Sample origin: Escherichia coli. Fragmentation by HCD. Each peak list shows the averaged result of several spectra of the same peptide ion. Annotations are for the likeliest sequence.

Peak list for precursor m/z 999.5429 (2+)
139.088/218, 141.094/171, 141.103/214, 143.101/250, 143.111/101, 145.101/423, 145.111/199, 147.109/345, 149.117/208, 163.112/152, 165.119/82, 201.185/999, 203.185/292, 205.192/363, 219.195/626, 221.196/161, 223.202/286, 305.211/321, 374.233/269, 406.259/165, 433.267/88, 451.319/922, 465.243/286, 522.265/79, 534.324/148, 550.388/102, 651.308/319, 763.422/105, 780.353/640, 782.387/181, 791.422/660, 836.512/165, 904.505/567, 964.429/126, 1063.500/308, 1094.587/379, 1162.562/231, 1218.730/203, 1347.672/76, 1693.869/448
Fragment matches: tag ion 305.211 | y1 451.319 | b1 465.243 | b2 522.265 | y2 550.388 | b3 651.308 | b4 780.353 | y5 836.512 | b6 964.429 | b7 1063.500 | b8 1162.562 | y9 1218.730 | b10 1347.672
Putative peptide: [iTRAQ8plex]-C[Carbamidomethyl]GEEPSVVANTVK[iTRAQ8plex], 99%
PTMs: an iTRAQ 8-plex tag on the N-terminus, carbamidomethylation on C1 and an iTRAQ 8-plex tag on K13
Bond coverage: 10 of 12